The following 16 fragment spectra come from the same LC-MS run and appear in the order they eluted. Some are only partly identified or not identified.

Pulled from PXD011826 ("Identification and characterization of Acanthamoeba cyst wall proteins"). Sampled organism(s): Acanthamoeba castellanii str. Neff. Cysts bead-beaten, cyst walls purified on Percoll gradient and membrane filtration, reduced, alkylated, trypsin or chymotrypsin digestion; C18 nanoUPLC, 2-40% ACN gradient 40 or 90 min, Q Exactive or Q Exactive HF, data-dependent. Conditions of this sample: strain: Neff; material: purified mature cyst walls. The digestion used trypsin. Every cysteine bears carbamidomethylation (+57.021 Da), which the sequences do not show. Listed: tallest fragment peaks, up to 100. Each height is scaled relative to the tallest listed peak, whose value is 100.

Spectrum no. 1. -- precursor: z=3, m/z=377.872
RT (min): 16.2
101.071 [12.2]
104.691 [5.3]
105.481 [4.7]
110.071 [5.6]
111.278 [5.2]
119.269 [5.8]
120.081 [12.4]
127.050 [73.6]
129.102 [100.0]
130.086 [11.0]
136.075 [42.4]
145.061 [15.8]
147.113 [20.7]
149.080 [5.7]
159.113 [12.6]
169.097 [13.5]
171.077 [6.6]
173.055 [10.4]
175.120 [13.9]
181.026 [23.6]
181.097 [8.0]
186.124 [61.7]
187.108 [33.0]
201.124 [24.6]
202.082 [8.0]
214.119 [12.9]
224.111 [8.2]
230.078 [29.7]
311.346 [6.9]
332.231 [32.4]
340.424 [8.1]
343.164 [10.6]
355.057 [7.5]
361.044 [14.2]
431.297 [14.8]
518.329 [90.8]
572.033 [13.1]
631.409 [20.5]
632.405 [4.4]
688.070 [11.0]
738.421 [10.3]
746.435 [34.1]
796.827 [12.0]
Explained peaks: 129.102 = y1-18 | 130.086 = y1-17 | 145.061 = a2 | 147.113 = y1 | 173.055 = b2 | 332.231 = y3 | 431.297 = y4 | 518.329 = y5 | 631.409 = y6 | 746.435 = y7
Best hit: GDVNDISVGKK
P(correct): 0.99
Could also be: n/a
Modifications: none | Intensity explained: 40% | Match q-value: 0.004 | Residues the ladder does not order: G1-D2, V3-N4, G9-K10

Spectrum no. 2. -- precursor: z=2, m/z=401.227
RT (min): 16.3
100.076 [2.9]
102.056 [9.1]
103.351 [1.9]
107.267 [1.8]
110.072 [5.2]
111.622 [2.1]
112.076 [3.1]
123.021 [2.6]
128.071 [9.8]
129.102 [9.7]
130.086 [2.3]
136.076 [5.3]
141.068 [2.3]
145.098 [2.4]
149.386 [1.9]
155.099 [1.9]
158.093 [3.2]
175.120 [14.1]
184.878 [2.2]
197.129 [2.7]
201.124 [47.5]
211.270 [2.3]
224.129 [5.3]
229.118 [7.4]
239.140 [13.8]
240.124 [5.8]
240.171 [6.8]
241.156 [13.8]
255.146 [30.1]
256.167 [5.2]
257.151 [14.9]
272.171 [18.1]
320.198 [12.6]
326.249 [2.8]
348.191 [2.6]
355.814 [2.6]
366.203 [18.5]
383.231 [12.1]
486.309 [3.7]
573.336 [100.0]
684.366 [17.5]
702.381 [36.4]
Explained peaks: 102.056 = E immonium | 158.093 = y1-17 | 175.120 = y1 | 201.124 = a2 | 229.118 = b2 | 255.146 = y2-17 | 272.171 = y2 | 486.309 = y4 | 573.336 = y5 | 684.366 = y6-18 | 702.381 = y6
Best hit: VESTIPR
P(correct): 0.85
Could also be: other (confidence 0.15)
Modifications: none | Intensity explained: 62% | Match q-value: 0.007 | Residues the ladder does not order: T4-I5

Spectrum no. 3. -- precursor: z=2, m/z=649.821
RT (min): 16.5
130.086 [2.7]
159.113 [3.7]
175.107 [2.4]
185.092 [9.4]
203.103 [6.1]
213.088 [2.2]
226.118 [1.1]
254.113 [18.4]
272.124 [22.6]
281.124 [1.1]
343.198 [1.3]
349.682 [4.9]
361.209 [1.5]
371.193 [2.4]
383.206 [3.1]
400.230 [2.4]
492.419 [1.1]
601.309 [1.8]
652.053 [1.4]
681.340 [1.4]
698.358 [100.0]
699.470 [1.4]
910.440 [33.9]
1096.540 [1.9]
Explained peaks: 175.107 = a2 | 185.092 = b2-18 | 203.103 = b2 | 213.088 = internal PD | 226.118 = internal PQ | 272.124 = b3-18 | 349.682 = y6^2 | 371.193 = b4-18 | 383.206 = y3-17 | 400.230 = y3 | 601.309 = y5 | 698.358 = y6 | 910.440 = y8 | 1096.540 = y10
Best hit: TTSVPDPSNPQR
P(correct): 0.90
Could also be: n/a
Modifications: none | Intensity explained: 85% | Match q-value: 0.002 | Residues the ladder does not order: S3-V4, P5-D6, S8-N9, P10-R12

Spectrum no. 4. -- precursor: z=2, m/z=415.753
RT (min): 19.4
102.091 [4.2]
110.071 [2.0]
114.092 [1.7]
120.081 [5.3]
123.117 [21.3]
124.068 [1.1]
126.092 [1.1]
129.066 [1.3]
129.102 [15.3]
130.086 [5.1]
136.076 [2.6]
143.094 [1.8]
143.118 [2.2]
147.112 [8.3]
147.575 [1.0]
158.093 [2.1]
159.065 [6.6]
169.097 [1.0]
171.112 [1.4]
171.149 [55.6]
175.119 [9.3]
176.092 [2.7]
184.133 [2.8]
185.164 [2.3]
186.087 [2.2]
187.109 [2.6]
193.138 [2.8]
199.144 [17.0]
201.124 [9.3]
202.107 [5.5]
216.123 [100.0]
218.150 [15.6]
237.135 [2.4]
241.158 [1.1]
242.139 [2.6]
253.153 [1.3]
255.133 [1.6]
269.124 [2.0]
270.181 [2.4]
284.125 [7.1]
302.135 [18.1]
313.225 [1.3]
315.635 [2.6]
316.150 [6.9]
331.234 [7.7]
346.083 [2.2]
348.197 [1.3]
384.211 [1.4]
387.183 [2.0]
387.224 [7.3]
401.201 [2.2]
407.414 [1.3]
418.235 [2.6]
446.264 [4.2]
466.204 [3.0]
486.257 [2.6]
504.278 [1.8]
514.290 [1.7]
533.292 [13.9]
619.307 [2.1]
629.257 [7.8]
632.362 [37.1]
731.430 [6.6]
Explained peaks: 129.102 = y1-18 | 130.086 = y1-17 | 147.112 = y1 | 171.149 = a2 | 199.144 = b2 | 201.124 = y2-17 | 218.150 = y2 | 284.125 = internal VSD-18 | 302.135 = internal VSD | 313.225 = y3-18 | 316.150 = internal SDI | 331.234 = y3 | 401.201 = internal VVSD | 446.264 = y4 | 533.292 = y5 | 632.362 = y6 | 731.430 = y7
Best hit: VVVSDIAK
P(correct): 0.99
Could also be: n/a
Modifications: none | Intensity explained: 49% | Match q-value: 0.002 | Residues the ladder does not order: none

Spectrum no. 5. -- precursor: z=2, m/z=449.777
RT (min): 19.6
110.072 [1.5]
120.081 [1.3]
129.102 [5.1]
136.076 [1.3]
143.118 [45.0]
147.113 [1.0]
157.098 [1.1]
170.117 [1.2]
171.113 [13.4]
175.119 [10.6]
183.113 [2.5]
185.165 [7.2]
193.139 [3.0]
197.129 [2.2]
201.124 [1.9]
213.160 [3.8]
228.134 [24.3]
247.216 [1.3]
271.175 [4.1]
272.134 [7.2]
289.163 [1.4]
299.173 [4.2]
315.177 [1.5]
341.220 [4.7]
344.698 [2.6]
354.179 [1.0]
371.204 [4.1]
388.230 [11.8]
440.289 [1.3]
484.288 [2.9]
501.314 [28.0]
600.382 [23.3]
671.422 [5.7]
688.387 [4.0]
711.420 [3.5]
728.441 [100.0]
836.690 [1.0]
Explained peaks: 129.102 = internal VG-28 | 143.118 = a2 | 157.098 = internal VG | 171.113 = b2 | 175.119 = y1 | 185.165 = internal VI-28 | 213.160 = internal VI | 228.134 = b3 | 271.175 = a4 | 272.134 = y2-17 | 289.163 = y2 | 299.173 = b4 | 341.220 = internal GAVI | 371.204 = y3-17 | 388.230 = y3 | 484.288 = y4-17 | 501.314 = y4 | 600.382 = y5 | 671.422 = y6 | 711.420 = y7-17 | 728.441 = y7
Best hit: AVGAVIVNR
P(correct): 0.99
Could also be: n/a
Modifications: none | Intensity explained: 92% | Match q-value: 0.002 | Residues the ladder does not order: A1-V2

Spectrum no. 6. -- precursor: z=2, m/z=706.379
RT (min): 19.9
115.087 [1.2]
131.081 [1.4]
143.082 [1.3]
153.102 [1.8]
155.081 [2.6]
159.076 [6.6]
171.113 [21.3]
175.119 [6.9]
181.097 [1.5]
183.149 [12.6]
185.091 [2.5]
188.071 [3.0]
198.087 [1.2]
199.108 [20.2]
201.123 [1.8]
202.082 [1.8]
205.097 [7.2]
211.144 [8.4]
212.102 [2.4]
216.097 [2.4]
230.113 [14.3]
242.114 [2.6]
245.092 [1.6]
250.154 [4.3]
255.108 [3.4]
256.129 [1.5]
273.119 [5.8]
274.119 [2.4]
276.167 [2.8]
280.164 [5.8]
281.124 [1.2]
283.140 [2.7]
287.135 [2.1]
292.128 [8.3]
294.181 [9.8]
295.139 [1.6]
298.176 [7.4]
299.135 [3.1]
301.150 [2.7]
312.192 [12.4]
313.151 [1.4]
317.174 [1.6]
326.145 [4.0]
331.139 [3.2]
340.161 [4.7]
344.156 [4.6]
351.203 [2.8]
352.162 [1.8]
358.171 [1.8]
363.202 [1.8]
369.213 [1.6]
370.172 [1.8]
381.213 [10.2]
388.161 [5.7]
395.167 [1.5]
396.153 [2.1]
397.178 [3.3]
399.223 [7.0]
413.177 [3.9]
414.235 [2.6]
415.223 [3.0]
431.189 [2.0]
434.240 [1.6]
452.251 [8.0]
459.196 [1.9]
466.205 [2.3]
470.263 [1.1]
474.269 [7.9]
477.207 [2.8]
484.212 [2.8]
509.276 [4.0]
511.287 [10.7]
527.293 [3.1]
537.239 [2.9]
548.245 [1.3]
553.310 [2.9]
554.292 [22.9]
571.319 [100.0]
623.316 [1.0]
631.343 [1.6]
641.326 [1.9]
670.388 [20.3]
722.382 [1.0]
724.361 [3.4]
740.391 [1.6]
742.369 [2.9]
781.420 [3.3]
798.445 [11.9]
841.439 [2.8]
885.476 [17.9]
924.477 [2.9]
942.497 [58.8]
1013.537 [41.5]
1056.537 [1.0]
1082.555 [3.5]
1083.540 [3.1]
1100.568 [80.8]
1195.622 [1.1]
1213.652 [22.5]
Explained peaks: 131.081 = internal SA-28 | 159.076 = internal SA | 171.113 = a2 | 175.119 = y1 | 181.097 = b2-18 | 183.149 = internal PL-28 | 198.087 = internal SQ-18 | 199.108 = b2 | 201.123 = internal LS | 211.144 = internal PL | 216.097 = internal SQ | 255.108 = internal GSQ-18 | 273.119 = internal GSQ | 276.167 = y2 | 280.164 = internal PLS-18 | 294.181 = b3-18 | 298.176 = internal PLS | 312.192 = b3 | 344.156 = internal AGSQ | 369.213 = internal PLSA | 381.213 = b4-18 | 399.223 = b4 | 434.240 = y8-18^2 | 452.251 = b5-18 | 470.263 = b5 | 474.269 = y4 | 509.276 = b6-18 | 553.310 = y5-18 | 554.292 = y5-17 | 571.319 = y5 | 670.388 = y6 | 724.361 = b8-18 | 742.369 = b8 | 781.420 = y7-17 | 798.445 = y7 | 841.439 = b9 | 885.476 = y8 | 942.497 = y9 | 1013.537 = y10 | 1082.555 = y11-18 | 1083.540 = y11-17 | 1100.568 = y11 | 1213.652 = y12
Best hit: TPLSAGSQVPPTTR
P(correct): 0.99
Could also be: n/a
Modifications: none | Intensity explained: 78% | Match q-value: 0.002 | Residues the ladder does not order: T1-P2, P11-T12

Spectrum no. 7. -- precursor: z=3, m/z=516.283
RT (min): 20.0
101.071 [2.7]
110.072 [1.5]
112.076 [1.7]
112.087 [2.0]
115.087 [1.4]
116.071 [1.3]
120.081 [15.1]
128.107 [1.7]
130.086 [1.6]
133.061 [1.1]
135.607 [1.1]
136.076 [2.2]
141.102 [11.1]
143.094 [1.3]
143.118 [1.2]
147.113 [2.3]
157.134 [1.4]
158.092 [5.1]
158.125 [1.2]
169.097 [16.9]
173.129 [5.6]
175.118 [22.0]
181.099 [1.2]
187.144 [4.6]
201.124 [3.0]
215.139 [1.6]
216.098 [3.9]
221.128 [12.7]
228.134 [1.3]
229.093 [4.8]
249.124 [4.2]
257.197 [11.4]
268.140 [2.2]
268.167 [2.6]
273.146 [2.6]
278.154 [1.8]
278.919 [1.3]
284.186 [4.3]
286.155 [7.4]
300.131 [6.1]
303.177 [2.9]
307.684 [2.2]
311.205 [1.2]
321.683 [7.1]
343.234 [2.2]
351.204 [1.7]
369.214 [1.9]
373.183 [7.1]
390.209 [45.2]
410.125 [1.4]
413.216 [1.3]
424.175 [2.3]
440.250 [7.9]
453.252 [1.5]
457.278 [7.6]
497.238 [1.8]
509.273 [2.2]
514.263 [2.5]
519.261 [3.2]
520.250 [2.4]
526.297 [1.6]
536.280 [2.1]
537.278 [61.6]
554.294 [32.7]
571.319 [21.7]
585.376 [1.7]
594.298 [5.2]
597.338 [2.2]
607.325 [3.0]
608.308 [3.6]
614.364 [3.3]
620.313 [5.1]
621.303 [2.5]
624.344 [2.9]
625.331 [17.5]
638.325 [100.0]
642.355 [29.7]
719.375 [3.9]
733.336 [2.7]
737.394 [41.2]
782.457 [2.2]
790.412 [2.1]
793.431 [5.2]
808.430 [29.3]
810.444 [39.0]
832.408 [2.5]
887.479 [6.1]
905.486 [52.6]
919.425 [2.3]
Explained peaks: 101.071 = Q immonium | 112.087 = R-17 immonium | 120.081 = F immonium | 141.102 = internal AP-28 | 158.092 = y1-17 | 169.097 = internal AP | 173.129 = internal VT-28 | 175.118 = y1 | 187.144 = internal TI-28 | 201.124 = internal VT | 215.139 = internal TI | 216.098 = internal SQ | 221.128 = internal TF-28 | 228.134 = internal IN | 229.093 = internal NN | 249.124 = internal TF | 268.167 = internal PAV | 286.155 = y2-17 | 300.131 = internal NNA | 303.177 = y2 | 321.683 = b6^2 | 343.234 = b3 | 369.214 = internal PAVT | 373.183 = y3-17 | 390.209 = y3 | 413.216 = internal INNA | 440.250 = b4-17 | 457.278 = b4 | 519.261 = y4-18 | 520.250 = y4-17 | 537.278 = y4 | 554.294 = b5-17 | 571.319 = b5 | 594.298 = y11-17^2 | 614.364 = a6 | 620.313 = y5-18 | 621.303 = y5-17 | 624.344 = b6-18 | 625.331 = b6-17 | 638.325 = y5 | 642.355 = b6 | 719.375 = y6-18 | 737.394 = y6 | 790.412 = y7-18 | 808.430 = y7 | 810.444 = b8 | 887.479 = y8-18 | 905.486 = y8
Best hit: KTINNAPAVTFSQR
P(correct): 0.99
Could also be: n/a
Modifications: none | Intensity explained: 88% | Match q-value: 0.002 | Residues the ladder does not order: K1-I3

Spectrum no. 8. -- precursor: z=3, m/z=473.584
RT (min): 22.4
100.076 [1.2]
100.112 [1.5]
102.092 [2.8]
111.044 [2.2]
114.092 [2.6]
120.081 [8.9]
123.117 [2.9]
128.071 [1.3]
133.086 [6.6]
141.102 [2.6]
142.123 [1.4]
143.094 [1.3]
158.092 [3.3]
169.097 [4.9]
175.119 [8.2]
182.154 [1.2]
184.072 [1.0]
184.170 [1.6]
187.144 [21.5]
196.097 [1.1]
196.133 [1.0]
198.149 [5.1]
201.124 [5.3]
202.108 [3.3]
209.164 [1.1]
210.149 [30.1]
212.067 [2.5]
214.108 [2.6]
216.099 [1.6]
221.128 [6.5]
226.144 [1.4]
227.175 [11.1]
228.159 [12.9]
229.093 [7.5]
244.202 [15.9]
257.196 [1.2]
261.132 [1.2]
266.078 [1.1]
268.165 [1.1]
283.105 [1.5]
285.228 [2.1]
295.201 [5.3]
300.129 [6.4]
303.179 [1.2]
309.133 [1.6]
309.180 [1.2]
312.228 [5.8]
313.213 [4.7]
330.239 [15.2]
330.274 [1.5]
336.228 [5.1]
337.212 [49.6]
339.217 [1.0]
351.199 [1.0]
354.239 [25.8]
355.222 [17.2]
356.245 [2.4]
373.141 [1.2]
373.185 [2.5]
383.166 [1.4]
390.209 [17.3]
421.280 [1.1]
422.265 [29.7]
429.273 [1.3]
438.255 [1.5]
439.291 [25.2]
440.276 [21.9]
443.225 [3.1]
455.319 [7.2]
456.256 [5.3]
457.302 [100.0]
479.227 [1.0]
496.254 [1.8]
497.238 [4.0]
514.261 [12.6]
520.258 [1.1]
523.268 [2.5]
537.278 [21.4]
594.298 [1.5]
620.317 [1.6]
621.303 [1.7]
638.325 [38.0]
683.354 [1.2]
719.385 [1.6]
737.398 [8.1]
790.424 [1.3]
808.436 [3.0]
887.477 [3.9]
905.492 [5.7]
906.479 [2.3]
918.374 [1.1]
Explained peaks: 120.081 = F immonium | 158.092 = y1-17 | 175.119 = y1 | 187.144 = a2 | 268.165 = internal PAV | 300.129 = internal NNA | 303.179 = y2 | 373.185 = y3-17 | 390.209 = y3 | 443.225 = b4 | 496.254 = b5-18 | 497.238 = b5-17 | 514.261 = b5 | 537.278 = y4 | 620.317 = y5-18 | 621.303 = y5-17 | 638.325 = y5 | 719.385 = y6-18 | 737.398 = y6 | 790.424 = y7-18 | 808.436 = y7 | 887.477 = y8-18 | 905.492 = y8
Best hit: TINNAPAVTFSQR
P(correct): 0.99
Could also be: n/a
Modifications: none | Intensity explained: 26% | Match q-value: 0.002 | Residues the ladder does not order: T1-N4

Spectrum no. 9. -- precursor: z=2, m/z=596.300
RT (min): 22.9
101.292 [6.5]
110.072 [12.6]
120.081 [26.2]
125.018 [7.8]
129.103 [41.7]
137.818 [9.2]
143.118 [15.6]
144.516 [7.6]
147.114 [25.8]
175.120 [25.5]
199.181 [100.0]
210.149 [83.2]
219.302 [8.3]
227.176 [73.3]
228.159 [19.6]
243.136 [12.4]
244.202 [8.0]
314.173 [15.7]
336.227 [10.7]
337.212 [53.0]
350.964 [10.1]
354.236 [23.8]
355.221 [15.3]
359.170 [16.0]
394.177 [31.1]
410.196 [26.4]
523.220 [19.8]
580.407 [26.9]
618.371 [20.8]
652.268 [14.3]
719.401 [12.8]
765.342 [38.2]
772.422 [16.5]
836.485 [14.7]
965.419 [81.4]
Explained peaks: 129.103 = y1-18 | 147.114 = y1 | 199.181 = a2 | 227.176 = b2 | 243.136 = internal EL | 314.173 = internal LAE | 394.177 = y3 | 523.220 = y4 | 652.268 = y5 | 765.342 = y6 | 965.419 = y8
Best hit: ILAELEESCK
P(correct): 0.95
Could also be: n/a
Modifications: only the fixed ones | Intensity explained: 49% | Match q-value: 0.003 | Residues the ladder does not order: A3-E4, S8-C9

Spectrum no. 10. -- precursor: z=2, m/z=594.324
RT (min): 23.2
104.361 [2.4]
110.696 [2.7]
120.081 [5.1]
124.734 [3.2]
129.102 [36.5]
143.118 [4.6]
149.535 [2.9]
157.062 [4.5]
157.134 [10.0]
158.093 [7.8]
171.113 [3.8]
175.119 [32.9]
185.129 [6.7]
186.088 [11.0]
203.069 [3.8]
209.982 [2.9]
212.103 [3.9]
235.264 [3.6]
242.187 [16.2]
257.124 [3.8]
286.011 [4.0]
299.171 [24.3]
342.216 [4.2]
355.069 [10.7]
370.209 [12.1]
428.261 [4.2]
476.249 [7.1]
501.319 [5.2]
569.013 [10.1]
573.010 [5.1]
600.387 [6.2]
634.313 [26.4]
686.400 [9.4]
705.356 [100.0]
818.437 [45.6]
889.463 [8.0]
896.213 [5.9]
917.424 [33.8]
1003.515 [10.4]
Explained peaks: 143.118 = internal AV-28 | 157.134 = a2 | 158.093 = y1-17 | 171.113 = internal AV | 175.119 = y1 | 185.129 = b2 | 186.088 = internal AN | 257.124 = internal ANA | 299.171 = b3 | 342.216 = a4 | 370.209 = b4 | 476.249 = y4 | 634.313 = y6 | 705.356 = y7 | 818.437 = y8 | 889.463 = y9 | 1003.515 = y10
Best hit: LANAIASAVSDR
P(correct): 0.98
Could also be: n/a
Modifications: none | Intensity explained: 64% | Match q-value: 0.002 | Residues the ladder does not order: L1-A2, S7-A8, V9-D11

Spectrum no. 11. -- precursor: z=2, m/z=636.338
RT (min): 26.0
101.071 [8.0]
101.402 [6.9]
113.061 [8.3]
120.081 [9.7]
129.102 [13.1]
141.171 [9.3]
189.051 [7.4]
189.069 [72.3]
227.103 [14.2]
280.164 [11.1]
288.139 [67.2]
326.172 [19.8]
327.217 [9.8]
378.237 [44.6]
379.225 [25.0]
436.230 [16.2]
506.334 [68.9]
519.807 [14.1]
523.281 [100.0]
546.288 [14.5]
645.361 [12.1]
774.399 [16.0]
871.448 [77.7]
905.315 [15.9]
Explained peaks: 101.071 = Q immonium | 129.102 = y1-18 | 189.069 = b2 | 227.103 = internal PE | 288.139 = b3 | 326.172 = internal PEV | 436.230 = y8^2 | 546.288 = y5 | 645.361 = y6 | 774.399 = y7 | 871.448 = y8
Best hit: MGVLPEVAQAEK
P(correct): 0.98
Could also be: n/a
Modifications: none | Intensity explained: 50% | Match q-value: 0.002 | Residues the ladder does not order: M1-G2, A8-K12

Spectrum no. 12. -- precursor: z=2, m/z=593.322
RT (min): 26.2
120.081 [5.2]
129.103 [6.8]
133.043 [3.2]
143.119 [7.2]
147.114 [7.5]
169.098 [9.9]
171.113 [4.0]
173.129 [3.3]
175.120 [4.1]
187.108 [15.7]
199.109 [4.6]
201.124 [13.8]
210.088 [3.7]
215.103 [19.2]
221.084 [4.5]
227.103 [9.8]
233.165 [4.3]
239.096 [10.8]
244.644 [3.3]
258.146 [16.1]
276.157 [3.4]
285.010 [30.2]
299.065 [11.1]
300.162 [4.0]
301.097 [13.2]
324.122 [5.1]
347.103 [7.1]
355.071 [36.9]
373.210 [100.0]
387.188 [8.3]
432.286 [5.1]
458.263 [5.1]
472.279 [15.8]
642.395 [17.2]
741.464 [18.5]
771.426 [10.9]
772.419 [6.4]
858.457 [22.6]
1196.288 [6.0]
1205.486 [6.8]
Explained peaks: 129.103 = y1-18 | 143.119 = internal GL-28 | 147.114 = y1 | 171.113 = internal GL | 173.129 = internal IS-28 | 187.108 = a2 | 199.109 = internal PE-28 | 201.124 = internal IS | 215.103 = b2 | 227.103 = internal PE | 258.146 = y2-18 | 276.157 = y2 | 373.210 = y3 | 387.188 = internal SGLE | 472.279 = y4 | 771.426 = y7 | 858.457 = y8
Best hit: VDISGLEVPEK
P(correct): 0.99
Could also be: n/a
Modifications: none | Intensity explained: 55% | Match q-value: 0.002 | Residues the ladder does not order: V1-D2, G5-E7

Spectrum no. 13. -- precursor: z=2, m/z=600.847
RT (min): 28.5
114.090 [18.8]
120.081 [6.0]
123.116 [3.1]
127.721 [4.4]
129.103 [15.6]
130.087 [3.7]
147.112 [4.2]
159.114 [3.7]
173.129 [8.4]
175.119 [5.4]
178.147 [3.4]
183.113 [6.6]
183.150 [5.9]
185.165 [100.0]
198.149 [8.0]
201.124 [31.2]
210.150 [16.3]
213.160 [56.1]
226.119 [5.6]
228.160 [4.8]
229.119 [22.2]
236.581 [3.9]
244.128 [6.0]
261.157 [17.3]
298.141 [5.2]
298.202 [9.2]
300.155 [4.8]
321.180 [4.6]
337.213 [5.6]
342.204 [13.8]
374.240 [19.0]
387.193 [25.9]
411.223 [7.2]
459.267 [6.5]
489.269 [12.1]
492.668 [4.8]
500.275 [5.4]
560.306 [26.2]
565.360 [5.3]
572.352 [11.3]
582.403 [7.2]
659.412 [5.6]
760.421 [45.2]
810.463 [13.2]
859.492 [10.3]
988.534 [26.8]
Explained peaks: 129.103 = y1-18 | 130.087 = y1-17 | 147.112 = y1 | 173.129 = internal SL-28 | 183.113 = internal SL-18 | 185.165 = a2 | 201.124 = internal SL | 213.160 = b2 | 229.119 = internal VE | 244.128 = y2-17 | 261.157 = y2 | 300.155 = internal LAD | 342.204 = b3 | 374.240 = y3 | 489.269 = y4 | 560.306 = y5 | 760.421 = y7 | 859.492 = y8 | 988.534 = y9
Best hit: IVEVSLADLNK
P(correct): 0.99
Could also be: n/a
Modifications: none | Intensity explained: 68% | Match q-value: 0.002 | Residues the ladder does not order: I1-V2, S5-L6

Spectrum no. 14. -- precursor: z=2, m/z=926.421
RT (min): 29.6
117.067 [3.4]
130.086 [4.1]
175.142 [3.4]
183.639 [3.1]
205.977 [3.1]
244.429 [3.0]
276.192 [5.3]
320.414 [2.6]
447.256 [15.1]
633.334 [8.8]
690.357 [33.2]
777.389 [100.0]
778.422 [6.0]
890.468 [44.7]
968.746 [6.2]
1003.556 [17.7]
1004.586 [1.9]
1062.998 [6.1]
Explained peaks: none
Best hit: no peptide assigned

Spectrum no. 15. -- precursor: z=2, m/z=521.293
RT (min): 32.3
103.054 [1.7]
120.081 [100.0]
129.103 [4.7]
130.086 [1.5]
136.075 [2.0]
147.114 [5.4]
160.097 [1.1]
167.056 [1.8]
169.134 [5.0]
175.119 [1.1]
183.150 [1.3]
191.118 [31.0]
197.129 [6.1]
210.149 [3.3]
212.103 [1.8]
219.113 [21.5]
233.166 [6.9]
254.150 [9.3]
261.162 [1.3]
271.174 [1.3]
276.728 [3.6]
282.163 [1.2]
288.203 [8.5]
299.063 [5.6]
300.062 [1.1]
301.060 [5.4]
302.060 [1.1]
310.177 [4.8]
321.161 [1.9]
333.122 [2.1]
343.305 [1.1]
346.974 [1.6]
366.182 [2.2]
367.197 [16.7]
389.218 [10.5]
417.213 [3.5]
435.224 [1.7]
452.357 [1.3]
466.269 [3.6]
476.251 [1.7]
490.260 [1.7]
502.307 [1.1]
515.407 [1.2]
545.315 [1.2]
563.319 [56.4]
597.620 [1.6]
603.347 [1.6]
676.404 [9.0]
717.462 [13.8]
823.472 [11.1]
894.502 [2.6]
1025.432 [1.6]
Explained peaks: 120.081 = F immonium | 129.103 = y1-18 | 130.086 = y1-17 | 136.075 = Y immonium | 147.114 = y1 | 169.134 = internal PV-28 | 191.118 = a2 | 197.129 = internal PV | 219.113 = b2 | 233.166 = internal FL-28 | 254.150 = internal PVG | 261.162 = internal FL | 282.163 = y5^2 | 310.177 = y2 | 366.182 = b3 | 367.197 = y3 | 417.213 = internal PVGY | 466.269 = y4 | 563.319 = y5 | 676.404 = y6 | 823.472 = y7 | 894.502 = y8
Best hit: FAFLPVGYK
P(correct): 0.99
Could also be: n/a
Modifications: none | Intensity explained: 78% | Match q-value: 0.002 | Residues the ladder does not order: none

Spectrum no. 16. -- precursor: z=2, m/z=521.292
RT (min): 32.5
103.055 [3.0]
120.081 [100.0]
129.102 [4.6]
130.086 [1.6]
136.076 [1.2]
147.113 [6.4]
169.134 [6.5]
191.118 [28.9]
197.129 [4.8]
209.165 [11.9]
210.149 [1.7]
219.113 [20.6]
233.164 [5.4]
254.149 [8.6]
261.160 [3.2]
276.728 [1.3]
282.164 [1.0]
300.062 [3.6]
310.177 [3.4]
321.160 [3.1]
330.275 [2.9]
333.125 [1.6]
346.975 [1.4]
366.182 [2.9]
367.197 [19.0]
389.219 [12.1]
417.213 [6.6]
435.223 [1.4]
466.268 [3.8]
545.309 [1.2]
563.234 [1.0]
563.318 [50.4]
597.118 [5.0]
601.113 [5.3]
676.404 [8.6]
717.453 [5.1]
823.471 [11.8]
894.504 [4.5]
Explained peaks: 120.081 = F immonium | 129.102 = y1-18 | 130.086 = y1-17 | 136.076 = Y immonium | 147.113 = y1 | 169.134 = internal PV-28 | 191.118 = a2 | 197.129 = internal PV | 219.113 = b2 | 233.164 = internal FL-28 | 254.149 = internal PVG | 261.160 = internal FL | 282.164 = y5^2 | 310.177 = y2 | 366.182 = b3 | 367.197 = y3 | 417.213 = internal PVGY | 466.268 = y4 | 563.318 = y5 | 676.404 = y6 | 823.471 = y7 | 894.504 = y8
Best hit: FAFLPVGYK
P(correct): 0.99
Could also be: n/a
Modifications: none | Intensity explained: 83% | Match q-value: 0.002 | Residues the ladder does not order: none